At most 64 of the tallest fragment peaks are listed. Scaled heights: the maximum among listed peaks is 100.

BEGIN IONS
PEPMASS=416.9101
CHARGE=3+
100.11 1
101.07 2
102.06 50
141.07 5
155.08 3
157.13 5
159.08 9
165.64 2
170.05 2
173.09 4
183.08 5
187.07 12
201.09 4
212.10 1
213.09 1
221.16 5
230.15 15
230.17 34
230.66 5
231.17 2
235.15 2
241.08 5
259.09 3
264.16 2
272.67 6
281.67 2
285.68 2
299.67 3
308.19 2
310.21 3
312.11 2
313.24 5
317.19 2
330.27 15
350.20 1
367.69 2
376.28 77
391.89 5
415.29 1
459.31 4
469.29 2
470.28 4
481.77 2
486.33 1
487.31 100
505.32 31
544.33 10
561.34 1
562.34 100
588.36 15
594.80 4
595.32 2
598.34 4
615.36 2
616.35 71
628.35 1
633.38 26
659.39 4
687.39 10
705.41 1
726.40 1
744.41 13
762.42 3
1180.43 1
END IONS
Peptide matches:
1. K(+229.16)EEAGEK(+229.16): 75%
2. none of these: 25%
Precursor neutral mass: 1247.708 Da
Marked peaks: imm(E) = 102.06 | int. GE-CO = 159.08 | int. EA-CO = 173.09 | int. EA-H2O = 183.08 | int. GE = 187.07 | int. EA = 201.09 | b2-H2O²⁺ = 235.15 | int. EE-H2O = 241.08 | int. EE = 259.09 | y3-H2O²⁺ = 272.67 | y3²⁺ = 281.67 | b3-H2O²⁺ = 299.67 | y4-H2O²⁺ = 308.19 | a1 = 330.27 | y1 = 376.28 | a2 = 459.31 | b2-H2O = 469.29 | b2-NH3 = 470.28 | b2 = 487.31 | y2 = 505.32 | y3-H2O = 544.33 | y3 = 562.34 | a3 = 588.36 | b3-H2O = 598.34 | b3 = 616.35 | y4 = 633.38 | a4 = 659.39 | b4 = 687.39 | b5-H2O = 726.40 | b5 = 744.41 | y5 = 762.42

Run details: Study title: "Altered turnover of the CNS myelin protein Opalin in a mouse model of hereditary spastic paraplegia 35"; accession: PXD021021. Source organism: Mus musculus. Protease: trypsin. Note that the instrument was LTQ Orbitrap Velos. Where isotope peaks gave a fragment's charge, it was converted to its singly charged m/z.